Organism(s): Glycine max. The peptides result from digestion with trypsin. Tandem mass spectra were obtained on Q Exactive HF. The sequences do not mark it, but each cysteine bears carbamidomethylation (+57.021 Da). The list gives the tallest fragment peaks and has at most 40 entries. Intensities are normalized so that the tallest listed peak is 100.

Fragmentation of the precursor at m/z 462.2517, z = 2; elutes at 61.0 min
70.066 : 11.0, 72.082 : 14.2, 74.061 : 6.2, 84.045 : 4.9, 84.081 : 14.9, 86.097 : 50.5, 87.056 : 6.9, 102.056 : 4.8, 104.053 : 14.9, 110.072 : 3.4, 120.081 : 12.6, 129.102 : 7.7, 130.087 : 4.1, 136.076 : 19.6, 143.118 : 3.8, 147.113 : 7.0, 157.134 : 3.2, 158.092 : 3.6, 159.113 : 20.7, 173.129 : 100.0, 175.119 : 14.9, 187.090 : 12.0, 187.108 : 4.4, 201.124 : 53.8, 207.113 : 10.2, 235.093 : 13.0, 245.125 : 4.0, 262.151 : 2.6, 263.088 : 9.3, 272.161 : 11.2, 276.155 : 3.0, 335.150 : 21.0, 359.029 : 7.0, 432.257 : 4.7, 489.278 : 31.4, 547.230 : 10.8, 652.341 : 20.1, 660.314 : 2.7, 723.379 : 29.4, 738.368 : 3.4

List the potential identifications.
SLAYGGLSR
Certainty: 99%

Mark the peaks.
175.12: y1
262.15: y2
432.26: y4
489.28: y5
652.34: y6
723.38: y7
201.12: b2
272.16: b3
158.09: y1-NH3
245.13: y2-NH3
173.13: a2
86.10: imm. L/I
136.08: imm. Y

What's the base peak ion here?
The signal at m/z 173.129 corresponds to a2, namely the first 2 residues (SL), charge 1+, minus CO.

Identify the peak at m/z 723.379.
Ion y7 is the peak at m/z 723.379: the last 7 residues (AYGGLSR), charge 1+.